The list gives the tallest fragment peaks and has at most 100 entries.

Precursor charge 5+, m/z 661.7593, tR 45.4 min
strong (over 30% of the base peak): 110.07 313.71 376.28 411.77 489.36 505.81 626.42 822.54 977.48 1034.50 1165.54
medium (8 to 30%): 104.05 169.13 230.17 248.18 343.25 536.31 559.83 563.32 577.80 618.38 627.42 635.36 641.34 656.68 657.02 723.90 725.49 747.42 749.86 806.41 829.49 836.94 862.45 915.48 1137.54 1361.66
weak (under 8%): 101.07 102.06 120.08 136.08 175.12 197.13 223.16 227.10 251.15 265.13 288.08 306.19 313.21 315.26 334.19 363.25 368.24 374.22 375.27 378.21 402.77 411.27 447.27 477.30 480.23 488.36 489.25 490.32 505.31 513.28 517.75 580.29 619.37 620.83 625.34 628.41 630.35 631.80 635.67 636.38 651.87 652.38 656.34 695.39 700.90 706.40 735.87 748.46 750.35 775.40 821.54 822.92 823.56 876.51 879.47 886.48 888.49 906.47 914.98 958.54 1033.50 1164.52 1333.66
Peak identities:
376.28: y1
536.31: y2
748.46: y4
876.51: y5
559.83: b6 2+
651.87: b8 2+
695.39: b9 2+
723.90: b10 2+
836.94: b12 2+
886.48: b13 2+
101.07: immonium Q
102.06: immonium E
230.17: intact tag
652.38: b8 2+ M+1
Candidate peptides:
1. (tmt)-SLSDK(tmt)EPSSGPEVSEEQALQLVC(cam)K(tmt) [0.90]
Modifications: a TMT 6/10/11-plex tag on the N-terminus, a TMT 6/10/11-plex tag on K5, carbamidomethylation on C23 and a TMT 6/10/11-plex tag on K24
Chemical formula: C133[13C]12H241N32[15N]3O49S
Calculated monoisotopic mass: 3303.7477 Da
Mass error: +3.8 ppm
Matched intensity: 13%
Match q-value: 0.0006

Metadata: The sample derives from Rattus norvegicus. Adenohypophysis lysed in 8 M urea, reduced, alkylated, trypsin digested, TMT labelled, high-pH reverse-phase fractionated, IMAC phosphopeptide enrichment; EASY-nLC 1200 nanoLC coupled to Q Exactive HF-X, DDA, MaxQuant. The sample: material: adenohypophysis; multiplexed conditions: negative control and GnRH (gonadorelin) treated. Protein cleavage by trypsin. Fragmentation mode: HCD.